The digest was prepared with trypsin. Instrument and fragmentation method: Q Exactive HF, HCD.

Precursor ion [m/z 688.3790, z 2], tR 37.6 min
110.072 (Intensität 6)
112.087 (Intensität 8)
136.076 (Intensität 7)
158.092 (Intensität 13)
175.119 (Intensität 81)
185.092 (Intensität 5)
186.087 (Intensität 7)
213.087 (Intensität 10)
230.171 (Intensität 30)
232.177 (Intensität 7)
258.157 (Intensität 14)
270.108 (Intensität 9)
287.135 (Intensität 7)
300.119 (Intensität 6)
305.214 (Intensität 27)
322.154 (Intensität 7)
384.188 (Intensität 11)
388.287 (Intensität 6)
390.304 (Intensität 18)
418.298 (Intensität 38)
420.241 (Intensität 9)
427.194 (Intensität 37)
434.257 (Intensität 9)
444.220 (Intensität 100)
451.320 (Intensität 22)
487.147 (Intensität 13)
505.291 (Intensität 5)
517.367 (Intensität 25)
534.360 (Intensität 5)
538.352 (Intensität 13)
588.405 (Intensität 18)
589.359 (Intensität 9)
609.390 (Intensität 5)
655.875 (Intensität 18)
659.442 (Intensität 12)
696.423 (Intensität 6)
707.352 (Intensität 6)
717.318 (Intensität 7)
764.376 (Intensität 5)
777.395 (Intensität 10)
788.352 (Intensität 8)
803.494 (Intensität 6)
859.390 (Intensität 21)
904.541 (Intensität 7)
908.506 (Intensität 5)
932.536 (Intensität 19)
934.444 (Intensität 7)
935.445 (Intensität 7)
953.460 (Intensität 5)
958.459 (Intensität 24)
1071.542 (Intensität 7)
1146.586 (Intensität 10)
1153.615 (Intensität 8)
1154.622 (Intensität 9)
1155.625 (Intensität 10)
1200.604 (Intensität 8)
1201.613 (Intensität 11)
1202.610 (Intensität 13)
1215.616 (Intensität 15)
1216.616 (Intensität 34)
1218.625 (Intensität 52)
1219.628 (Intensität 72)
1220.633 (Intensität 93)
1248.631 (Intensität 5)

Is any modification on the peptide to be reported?
Yes: a TMTpro tag on the N-terminus.

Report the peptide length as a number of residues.
It contains 11 residues.

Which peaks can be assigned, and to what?
175.119: y1
444.220: y4
287.135: y5++
717.318: y7
788.352: y8
859.390: y9
958.459: y10
418.298: b1
517.367: b2
588.405: b3
659.442: b4
803.494: b6
932.536: b7
158.092: y1-NH3
427.194: y4-NH3
390.304: a1
904.541: a7
270.108: internal PGD
112.087: imm(R-NH3)
305.214: cleaved tag

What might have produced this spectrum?
(+304.21)-LVAASGEPGDR
Assignment confidence: 0.99

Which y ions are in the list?
y1, y4, y5, y7, y8, y9 and y10.

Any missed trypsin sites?
Zero missed sites.